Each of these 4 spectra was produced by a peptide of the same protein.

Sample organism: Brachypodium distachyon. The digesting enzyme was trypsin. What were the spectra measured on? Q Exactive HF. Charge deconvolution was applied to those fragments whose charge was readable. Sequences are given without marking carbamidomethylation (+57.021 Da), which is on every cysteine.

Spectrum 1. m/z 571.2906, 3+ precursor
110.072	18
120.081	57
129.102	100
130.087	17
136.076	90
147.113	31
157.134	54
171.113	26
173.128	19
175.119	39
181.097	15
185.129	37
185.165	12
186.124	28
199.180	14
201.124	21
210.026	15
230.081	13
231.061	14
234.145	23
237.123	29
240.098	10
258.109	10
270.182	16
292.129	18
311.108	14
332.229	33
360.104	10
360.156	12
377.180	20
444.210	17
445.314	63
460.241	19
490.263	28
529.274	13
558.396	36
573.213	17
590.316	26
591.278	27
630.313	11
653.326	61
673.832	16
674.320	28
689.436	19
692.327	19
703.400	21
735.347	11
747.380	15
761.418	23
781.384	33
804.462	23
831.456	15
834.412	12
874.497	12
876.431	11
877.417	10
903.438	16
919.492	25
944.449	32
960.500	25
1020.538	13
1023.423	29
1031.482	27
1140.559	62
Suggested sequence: KEADFTTDDMILGKK
Chance of being right: 0.99
Assigned peaks: 129.10 is y1-H2O; 445.31 is y4; 120.08 is imm(F); 558.40 is y5; 332.23 is y3; 147.11 is y1; 1023.42 is b9; 674.32 is b6-H2O; 591.28 is b5; 919.49 is y8; 804.46 is y7; 689.44 is y6; 692.33 is b6; 444.21 is b4; 130.09 is y1-NH3; 1020.54 is y9; 360.16 is int(DMI)

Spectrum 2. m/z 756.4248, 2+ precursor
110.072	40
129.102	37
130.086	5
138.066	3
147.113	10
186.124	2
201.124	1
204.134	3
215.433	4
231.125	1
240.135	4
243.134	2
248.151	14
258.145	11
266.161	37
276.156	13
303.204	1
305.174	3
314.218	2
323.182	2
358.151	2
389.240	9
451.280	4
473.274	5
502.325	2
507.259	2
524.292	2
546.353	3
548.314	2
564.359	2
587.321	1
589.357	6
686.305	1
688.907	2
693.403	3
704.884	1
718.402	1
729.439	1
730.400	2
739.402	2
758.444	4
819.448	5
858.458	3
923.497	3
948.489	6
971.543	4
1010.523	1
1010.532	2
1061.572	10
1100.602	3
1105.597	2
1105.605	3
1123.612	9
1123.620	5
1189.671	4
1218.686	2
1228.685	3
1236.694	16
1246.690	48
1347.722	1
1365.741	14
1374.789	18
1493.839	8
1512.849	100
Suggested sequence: HKGKLETESLLEK
Chance of being right: 0.99
Assigned peaks: 1246.69 is y11; 110.07 is imm(H); 129.10 is y1-H2O; 266.16 is b2; 1374.79 is y12; 1236.69 is b11; 1365.74 is b12; 248.15 is b2-H2O; 276.16 is y2; 258.15 is y2-H2O; 1061.57 is y9; 147.11 is y1; 1123.61 is b10; 389.24 is y3; 589.36 is y5; 948.49 is y8; 130.09 is y1-NH3; 819.45 is y7; 1189.67 is y10; 451.28 is b4; 546.35 is b5-H2O; 1228.69 is y11-H2O; 693.40 is b6; 305.17 is b3-H2O; 923.50 is b8; 502.33 is y4; 323.18 is b3; 564.36 is b5; 1105.60 is b10-H2O; 1218.69 is b11-H2O; 243.13 is int(LE); 314.22 is int(KGK); 186.12 is int(KG); 1347.72 is b12-H2O; 718.40 is y6; 201.12 is int(SL); 1010.52 is b9

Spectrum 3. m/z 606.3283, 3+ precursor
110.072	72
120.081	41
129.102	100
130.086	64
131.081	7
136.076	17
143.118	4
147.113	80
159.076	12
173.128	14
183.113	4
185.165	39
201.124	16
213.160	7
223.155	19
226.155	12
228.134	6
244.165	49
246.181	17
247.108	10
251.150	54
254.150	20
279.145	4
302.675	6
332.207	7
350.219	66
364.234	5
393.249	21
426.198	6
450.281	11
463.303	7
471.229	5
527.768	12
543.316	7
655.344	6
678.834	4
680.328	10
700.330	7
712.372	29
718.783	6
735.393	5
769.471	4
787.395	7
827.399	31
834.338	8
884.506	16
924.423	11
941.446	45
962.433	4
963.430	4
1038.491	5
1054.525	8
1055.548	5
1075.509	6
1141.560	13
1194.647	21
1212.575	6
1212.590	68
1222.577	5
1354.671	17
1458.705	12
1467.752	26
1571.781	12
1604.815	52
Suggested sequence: VLHLKGDRQDFDFVK
Chance of being right: 0.99
Assigned peaks: 129.10 is y1-H2O; 147.11 is y1; 110.07 is imm(H); 350.22 is b3; 130.09 is y1-NH3; 251.15 is int(LH); 1604.82 is y13; 120.08 is imm(F); 185.17 is a2; 1467.75 is y12; 393.25 is y3; 223.16 is int(LH-CO); 246.18 is y2; 1354.67 is y11; 527.77 is y8++; 1571.78 is b13; 1054.53 is y8; 332.21 is b3-H2O; 213.16 is b2; 463.30 is b4; 655.34 is y5; 364.23 is int(LHL)

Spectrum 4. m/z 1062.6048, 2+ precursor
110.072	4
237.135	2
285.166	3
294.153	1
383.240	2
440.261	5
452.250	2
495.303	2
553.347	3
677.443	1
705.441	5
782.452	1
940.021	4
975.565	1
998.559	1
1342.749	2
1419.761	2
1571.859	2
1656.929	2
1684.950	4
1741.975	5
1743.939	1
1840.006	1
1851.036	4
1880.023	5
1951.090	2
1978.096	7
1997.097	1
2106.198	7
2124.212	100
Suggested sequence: AGRPIPIPGAGNQITQLGHVK
Chance of being right: 0.99
Assigned peaks: 2124.21 is p; 1978.10 is b20; 705.44 is b7; 1741.98 is b18; 440.26 is y4; 940.02 is b19++; 1684.95 is b17; 110.07 is imm(H); 285.17 is b3; 553.35 is y5; 383.24 is y3; 1419.76 is y14; 495.30 is b5; 1571.86 is b16; 1342.75 is b14; 782.45 is y7; 677.44 is a7

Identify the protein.
NAD-dependent epimerase/dehydratase domain-containing protein (LOC100821428, I1IIN2).

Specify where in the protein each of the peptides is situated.
VLHLKGDRQDFDFVK (109-123), HKGKLETESLLEK (187-199), AGRPIPIPGAGNQITQLGHVK (231-251), KEADFTTDDMILGKK (360-374).

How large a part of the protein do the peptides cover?
Covered: 64 of 378 residues = 17%.